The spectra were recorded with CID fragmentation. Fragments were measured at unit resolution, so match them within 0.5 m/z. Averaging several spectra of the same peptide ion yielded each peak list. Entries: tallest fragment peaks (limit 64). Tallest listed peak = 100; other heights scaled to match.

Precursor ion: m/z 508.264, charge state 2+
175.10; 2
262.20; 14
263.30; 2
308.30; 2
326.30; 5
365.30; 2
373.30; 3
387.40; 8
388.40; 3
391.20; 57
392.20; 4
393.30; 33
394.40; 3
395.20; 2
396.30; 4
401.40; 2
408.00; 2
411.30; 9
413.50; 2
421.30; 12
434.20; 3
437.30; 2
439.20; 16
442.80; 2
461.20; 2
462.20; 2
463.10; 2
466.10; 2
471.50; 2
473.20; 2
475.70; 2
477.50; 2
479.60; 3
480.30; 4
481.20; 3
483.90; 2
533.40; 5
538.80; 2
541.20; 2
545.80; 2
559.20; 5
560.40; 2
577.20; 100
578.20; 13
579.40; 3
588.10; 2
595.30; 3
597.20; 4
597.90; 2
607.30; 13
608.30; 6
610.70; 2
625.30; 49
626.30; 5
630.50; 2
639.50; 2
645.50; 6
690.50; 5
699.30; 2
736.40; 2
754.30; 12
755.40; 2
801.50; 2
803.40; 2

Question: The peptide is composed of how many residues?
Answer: 8 residues long.

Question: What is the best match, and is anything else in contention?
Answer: E(pyro)LTLWESR (confidence 0.99)

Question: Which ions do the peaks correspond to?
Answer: 262.20 is y2, 391.20 is y3, 577.20 is y4, 326.30 is b3, 439.20 is b4, 625.30 is b5, 754.30 is b6, 559.20 is y4-H2O, 421.30 is b4-H2O, 607.30 is b5-H2O, 736.40 is b6-H2O, 411.30 is a4, 392.20 is y3 iso1, 578.20 is y4 iso1, 608.30 is b5-H2O iso1, 626.30 is b5 iso1, 755.40 is b6 iso1

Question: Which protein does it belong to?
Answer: Stringent starvation protein A (sspA, P0ACA3), residues 66 to 73.

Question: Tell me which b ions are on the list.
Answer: b3, b4, b5 and b6.